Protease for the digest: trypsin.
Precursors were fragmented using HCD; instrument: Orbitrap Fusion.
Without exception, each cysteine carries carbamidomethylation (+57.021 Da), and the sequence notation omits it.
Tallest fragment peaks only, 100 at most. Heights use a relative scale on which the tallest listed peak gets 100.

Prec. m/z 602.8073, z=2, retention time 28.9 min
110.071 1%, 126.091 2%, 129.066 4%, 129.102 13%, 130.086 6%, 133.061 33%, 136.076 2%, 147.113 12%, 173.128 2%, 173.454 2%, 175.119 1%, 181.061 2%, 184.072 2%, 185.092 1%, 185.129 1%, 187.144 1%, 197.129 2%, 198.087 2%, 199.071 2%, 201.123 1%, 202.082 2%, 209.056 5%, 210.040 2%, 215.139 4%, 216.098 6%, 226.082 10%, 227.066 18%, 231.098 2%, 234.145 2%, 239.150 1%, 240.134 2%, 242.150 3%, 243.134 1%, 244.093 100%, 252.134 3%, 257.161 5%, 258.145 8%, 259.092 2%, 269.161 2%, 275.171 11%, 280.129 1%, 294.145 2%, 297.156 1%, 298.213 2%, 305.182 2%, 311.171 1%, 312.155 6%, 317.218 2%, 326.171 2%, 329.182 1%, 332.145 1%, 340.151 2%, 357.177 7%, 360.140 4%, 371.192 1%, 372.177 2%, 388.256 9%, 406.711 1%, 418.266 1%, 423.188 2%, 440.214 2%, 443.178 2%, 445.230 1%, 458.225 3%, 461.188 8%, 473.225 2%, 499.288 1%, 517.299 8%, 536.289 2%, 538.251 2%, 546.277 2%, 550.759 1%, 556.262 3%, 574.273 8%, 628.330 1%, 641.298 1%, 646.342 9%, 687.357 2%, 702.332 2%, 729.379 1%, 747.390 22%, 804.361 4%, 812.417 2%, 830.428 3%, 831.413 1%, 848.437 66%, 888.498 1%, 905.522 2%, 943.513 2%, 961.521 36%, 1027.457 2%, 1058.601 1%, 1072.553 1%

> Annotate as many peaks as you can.
y1 = 147.113, y2 = 275.171, y3 = 388.256, y4 = 517.299, y5 = 646.342, y6 = 747.390, y7 = 848.437, y8 = 961.521, b2 = 244.093, b3 = 357.177, b4 = 458.225, y1-H2O = 129.102, y1-NH3 = 130.086, y2-H2O = 257.161, y2-NH3 = 258.145, y4-H2O = 499.288, y5-H2O = 628.330, y6-H2O = 729.379, y7-H2O = 830.428, y7-NH3 = 831.413, y8-H2O = 943.513, y9-NH3 = 1072.553, y9-H2O++ = 536.289, b2-H2O = 226.082, b2-NH3 = 227.066, b3-NH3 = 340.151, b4-H2O = 440.214, a2 = 216.098, a3 = 329.182, int. IT-CO = 187.144, int. IT-H2O = 197.129, int. IT = 215.139, int. TE = 231.098, int. QI = 242.150, int. EI = 243.134, int. EE = 259.092, int. TTE = 332.145, int. TEE = 360.140, int. EIQ = 371.192, int. EEI = 372.177, int. ITTE = 445.230, int. TTEE = 461.188, int. TEEI = 473.225

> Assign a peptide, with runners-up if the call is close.
* DQITTEEIQK	0.99

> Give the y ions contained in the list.
y1, y2, y3, y4, y5, y6, y7 and y8.